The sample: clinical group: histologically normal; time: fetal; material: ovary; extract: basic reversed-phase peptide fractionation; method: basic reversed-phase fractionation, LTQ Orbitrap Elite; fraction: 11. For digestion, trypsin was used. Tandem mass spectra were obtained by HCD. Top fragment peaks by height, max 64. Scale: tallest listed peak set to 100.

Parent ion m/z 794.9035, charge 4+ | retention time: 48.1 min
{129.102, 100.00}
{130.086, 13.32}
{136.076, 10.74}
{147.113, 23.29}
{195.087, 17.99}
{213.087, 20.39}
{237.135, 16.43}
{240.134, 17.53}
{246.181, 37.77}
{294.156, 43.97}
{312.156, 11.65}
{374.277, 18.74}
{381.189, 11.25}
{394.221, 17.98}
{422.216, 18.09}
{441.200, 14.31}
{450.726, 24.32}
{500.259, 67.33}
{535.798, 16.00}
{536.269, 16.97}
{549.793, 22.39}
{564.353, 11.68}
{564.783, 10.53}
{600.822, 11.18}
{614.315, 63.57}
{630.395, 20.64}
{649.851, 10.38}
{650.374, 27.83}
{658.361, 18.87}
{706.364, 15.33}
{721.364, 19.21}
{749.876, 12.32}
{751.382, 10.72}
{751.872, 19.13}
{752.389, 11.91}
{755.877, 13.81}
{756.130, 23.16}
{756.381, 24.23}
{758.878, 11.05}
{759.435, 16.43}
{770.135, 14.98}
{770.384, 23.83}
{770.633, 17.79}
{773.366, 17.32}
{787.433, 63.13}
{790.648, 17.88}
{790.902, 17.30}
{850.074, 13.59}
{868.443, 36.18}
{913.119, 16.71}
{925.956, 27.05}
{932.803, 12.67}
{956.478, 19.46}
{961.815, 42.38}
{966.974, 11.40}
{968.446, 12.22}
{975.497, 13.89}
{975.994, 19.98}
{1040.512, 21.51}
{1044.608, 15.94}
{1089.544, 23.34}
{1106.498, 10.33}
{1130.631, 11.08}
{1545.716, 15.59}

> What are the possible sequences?
VGHSIRHPDVEVDGFSELRWDDQQKVK (firm, 99%)

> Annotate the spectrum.
129.102 a(2)
130.086 y(1)-NH3
147.113 y(1)
195.087 internal GH
213.087 internal PD
246.181 y(2)
294.156 b(3)
312.156 internal PDV
374.277 y(3)
381.189 b(4)
394.221 b(7)^2
422.216 y(7)-NH3^2
441.200 internal PDVE
500.259 b(9)^2
549.793 b(10)^2
614.315 b(11)^2
630.395 y(5)
649.851 y(10)-NH3^2
650.374 b(6)
658.361 y(10)^2
721.364 b(13)^2
749.876 b(14)^2
755.877 y(25)^4
756.130 y(25)^4+i
756.381 y(25)^4+2i
759.435 a(7)
770.135 y(26)^4
770.384 y(26)^4+i
770.633 y(26)^4+2i
787.433 b(7)
790.648 p-NH3^4
790.902 p-NH3^4+i
868.443 y(14)^2
925.956 y(15)^2
932.803 y(23)^3
961.815 y(24)^3
966.974 y(16)-NH3^2
975.497 y(16)^2
975.994 y(16)^2+i
1089.544 y(18)^2